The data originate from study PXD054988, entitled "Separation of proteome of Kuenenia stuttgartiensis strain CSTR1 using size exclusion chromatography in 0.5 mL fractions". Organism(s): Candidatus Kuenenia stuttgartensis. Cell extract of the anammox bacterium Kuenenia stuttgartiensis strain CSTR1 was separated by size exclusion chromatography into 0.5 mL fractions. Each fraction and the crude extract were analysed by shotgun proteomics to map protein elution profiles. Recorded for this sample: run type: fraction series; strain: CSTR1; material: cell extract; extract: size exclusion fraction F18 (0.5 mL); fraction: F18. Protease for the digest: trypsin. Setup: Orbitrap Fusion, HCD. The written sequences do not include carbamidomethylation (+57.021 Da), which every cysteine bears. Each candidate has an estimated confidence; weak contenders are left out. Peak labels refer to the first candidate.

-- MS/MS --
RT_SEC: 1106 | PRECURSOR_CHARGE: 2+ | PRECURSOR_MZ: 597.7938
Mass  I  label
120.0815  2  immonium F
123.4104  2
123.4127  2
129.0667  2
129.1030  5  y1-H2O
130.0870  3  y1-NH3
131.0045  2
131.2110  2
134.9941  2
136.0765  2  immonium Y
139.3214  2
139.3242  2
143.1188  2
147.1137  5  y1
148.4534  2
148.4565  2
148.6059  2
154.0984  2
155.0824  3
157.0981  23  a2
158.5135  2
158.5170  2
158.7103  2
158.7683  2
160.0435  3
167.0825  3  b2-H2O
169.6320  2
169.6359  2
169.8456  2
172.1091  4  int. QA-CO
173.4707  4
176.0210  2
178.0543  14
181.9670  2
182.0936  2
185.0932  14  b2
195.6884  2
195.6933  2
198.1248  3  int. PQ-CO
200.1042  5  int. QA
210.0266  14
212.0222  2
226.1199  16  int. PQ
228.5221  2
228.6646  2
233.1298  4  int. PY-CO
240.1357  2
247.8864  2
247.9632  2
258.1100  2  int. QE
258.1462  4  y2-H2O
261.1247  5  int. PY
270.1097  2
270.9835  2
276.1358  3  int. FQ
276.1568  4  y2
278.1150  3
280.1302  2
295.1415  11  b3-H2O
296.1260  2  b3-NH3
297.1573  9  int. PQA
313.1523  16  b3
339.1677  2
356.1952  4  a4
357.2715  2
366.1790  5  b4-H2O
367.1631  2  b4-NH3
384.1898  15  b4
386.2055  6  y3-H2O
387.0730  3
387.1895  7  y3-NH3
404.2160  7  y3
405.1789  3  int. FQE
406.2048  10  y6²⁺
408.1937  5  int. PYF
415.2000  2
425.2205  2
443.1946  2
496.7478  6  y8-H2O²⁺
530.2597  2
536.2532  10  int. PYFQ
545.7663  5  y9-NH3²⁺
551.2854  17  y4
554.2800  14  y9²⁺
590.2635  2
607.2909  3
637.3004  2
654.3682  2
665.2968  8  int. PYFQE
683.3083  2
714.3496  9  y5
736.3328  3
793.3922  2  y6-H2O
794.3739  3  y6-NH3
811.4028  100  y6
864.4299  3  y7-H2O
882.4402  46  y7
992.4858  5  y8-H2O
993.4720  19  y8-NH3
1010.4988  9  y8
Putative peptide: SPQAPYFQEK, very strong
Calculated mass: 1193.5717 Da
Error: +1.1 ppm
Share of listed intensity explained: 79%
Organism: Kuenenia stuttgartiensis
Residues the ladder does not order: none